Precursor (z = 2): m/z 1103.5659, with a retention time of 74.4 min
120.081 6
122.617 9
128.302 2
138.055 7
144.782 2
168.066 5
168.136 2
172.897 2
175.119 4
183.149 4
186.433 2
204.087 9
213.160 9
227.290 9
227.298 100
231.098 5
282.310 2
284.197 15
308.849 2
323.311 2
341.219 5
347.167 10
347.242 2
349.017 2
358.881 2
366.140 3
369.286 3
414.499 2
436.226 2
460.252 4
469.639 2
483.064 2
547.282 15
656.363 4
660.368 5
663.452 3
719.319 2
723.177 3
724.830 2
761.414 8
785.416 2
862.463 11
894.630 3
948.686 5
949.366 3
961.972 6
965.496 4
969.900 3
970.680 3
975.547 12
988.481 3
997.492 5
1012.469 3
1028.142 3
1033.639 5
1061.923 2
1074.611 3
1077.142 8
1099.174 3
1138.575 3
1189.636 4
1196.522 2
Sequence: VLALGSDVDM(ox)DVLTTLSLGDR - very strong, 99%
Modified residues: oxidation on M10
Theoretical neutral mass: 2205.1199 Da
Intensity explained: 32%
Cleavages seen: 13 of 20
Protein: Collagen alpha-2(VI) chain (COL6A2, P12110)
Peak annotations: y1 at 175.119, y3 at 347.167, y4 at 460.252, y5 at 547.282, y6 at 660.368, y7 at 761.414, y8 at 862.463, y9 at 975.547, y10 at 1074.611, y11 at 1189.636, y18²⁺ at 961.972, y19²⁺ at 997.492, b2 at 213.160, b3 at 284.197, b7 at 656.363, y19-CH4SO²⁺ at 965.496, y19-H2O²⁺ at 988.481

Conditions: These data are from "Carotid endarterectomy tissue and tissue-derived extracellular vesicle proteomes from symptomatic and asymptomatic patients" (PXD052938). Origin (species): Homo sapiens. Peptides were generated by digestion with trypsin. The measurements used Orbitrap Exploris 480 as the mass spectrometer and HCD for fragmentation.